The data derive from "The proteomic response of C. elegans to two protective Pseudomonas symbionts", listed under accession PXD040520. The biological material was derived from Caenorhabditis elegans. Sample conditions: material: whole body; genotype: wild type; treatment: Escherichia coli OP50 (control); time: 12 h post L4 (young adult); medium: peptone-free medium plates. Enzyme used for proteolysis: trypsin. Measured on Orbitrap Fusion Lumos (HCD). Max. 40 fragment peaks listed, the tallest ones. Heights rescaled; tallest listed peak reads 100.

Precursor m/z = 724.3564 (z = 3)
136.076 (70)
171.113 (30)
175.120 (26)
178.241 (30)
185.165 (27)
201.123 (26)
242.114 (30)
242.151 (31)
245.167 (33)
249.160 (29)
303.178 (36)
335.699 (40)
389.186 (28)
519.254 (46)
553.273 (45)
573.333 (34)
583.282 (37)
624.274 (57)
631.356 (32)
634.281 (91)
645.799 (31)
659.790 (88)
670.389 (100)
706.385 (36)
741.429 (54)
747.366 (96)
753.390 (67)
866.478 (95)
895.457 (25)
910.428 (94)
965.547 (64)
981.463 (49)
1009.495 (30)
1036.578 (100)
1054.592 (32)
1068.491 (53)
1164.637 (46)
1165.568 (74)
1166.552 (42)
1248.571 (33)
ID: TASLYLIDEPSAYLDSEQR
Assignment confidence: 99%
Modifications: none; Chemical formula: C95H147N23O35; Theoretical neutral mass: 2170.0430 Da; Precursor mass error: +2.0 ppm; Explained intensity: 32%; Cleavages seen: 9 of 18; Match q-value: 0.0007; From protein: ABC transporter, class E (abce-1, Q9U2K8); Protein's organism: Caenorhabditis elegans; Neutral mass: 2170.047 Da; Residues whose order the peaks leave open: T1-E9, S16-E17
Labelled peaks: {"747.37": "y_6", "910.43": "y_7", "634.28": "y_5", "136.08": "imm. Y", "1068.49": "y_9", "981.46": "y_8", "519.25": "y_4", "583.28": "y_10++", "303.18": "y_2", "242.11": "b_3-H2O", "175.12": "y_1"}